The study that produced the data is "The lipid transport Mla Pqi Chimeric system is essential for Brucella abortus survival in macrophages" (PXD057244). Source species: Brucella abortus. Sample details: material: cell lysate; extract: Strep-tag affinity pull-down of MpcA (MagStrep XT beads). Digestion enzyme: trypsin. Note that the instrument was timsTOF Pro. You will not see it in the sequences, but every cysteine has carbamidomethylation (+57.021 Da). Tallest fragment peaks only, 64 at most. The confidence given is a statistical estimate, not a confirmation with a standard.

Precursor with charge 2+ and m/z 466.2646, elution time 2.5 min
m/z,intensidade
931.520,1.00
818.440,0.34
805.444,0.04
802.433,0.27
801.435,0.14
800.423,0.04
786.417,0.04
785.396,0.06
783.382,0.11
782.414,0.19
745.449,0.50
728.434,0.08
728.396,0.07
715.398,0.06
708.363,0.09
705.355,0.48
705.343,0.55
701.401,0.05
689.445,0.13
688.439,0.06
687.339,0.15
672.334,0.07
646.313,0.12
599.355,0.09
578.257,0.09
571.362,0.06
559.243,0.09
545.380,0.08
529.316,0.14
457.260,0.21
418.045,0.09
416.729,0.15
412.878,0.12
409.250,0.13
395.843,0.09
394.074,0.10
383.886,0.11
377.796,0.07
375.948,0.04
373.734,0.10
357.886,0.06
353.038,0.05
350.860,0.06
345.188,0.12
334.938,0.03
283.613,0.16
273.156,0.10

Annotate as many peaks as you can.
{"705.36": "y6", "818.44": "y7 +L", "599.36": "b5", "728.40": "b6 +E", "687.34": "y6-H2O", "800.42": "y7-H2O", "457.26": "precursor-H2O²⁺", "931.52": "precursor"}

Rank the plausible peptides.
LLSREEGK (95%)

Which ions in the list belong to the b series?
b5 and b6.

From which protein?
Aldehyde dehydrogenase family protein (BruAb1_0205, Q57FH0), residues 84 to 91.

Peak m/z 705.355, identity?
The signal at m/z 705.355 is annotated y6: the last 6 residues (SREEGK), charge 1+.